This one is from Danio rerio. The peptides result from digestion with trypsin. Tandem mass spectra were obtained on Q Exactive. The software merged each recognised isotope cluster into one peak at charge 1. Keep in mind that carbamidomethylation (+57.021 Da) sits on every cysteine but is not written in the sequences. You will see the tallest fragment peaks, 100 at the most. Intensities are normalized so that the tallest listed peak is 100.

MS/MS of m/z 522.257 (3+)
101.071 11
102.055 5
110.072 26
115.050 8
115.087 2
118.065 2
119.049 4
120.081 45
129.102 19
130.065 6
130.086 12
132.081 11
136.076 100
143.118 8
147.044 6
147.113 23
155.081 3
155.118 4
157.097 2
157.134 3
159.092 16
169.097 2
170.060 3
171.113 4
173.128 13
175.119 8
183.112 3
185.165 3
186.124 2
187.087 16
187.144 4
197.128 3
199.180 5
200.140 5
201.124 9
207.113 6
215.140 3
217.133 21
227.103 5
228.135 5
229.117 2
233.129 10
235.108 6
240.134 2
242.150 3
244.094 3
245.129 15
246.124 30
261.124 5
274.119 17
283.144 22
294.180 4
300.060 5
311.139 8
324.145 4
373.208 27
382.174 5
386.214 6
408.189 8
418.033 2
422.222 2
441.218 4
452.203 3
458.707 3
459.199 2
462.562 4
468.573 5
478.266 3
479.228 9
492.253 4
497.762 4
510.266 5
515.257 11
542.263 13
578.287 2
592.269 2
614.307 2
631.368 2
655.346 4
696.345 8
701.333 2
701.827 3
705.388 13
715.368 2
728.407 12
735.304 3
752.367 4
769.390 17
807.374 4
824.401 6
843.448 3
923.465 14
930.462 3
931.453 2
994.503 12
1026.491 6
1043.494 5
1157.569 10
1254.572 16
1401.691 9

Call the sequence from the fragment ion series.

Precursor m/z = 522.257, charge = 3+, neutral mass = 1563.749 Da.

Start at 19.018 (water plus a proton) and follow the y series from the C-terminus:
y1 147.113: +128.095 = K
y3 373.208: +226.095 = possibly E + P
y4 510.266: +137.058 = H
y5 696.345: +186.079 = W
y6 824.401: +128.056 = Q
y7 923.465: +99.064 = V
y8 994.503: +71.038 = A
y9 1157.569: +163.066 = Y
y11 1401.691: +244.122 = possibly F + P, or L/I + M
From the final y ion to the whole peptide (MH+): 163.07 = Y

The b ladder begins at 1.007 (a proton) and is read from the N-terminus:
b2 261.124: +260.117 = possibly L/I + M(+15.99), or P + Y
b3 408.189: +147.065 = F

Between the cleavages of b 261.124 and y 1401.691, by the precursor mass: 97.05 = P

Together the steps give YPFYAVQWH<gap 226.095>K, with each open stretch written as its mass.

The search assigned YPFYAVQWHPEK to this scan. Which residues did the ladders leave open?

226.095 Da is PE, whose residues add up to 226.095.
The peptide's calculated mass is 1563.751 Da.

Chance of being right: 0.99
Fragment annotation: imm. Q (101.071), imm. E (102.055), imm. H (110.072), imm. F (120.081), y1-H2O (129.102), y1-NH3 (130.086), imm. Y (136.076), AV-CO internal (143.118), y1 (147.113), imm. W (159.092), AV internal (171.113), VQ-CO internal (200.140), YA-CO internal (207.113), PF-CO internal (217.133), PE internal (227.103), VQ internal (228.135), a2 (233.129), YA internal (235.108), PF internal (245.129), b2 (261.124), FY-CO internal (283.144), FY internal (311.139), WH internal (324.145), y3 (373.208), FYA internal (382.174), b3 (408.189), QWH internal (452.203), PFYA internal (479.228), y4-H2O (492.253), y8^2+ (497.762), y4 (510.266), y5 (696.345), y6-NH3 (807.374), y6 (824.401), y7 (923.465), y8 (994.503), y9 (1157.569), y11 (1401.691)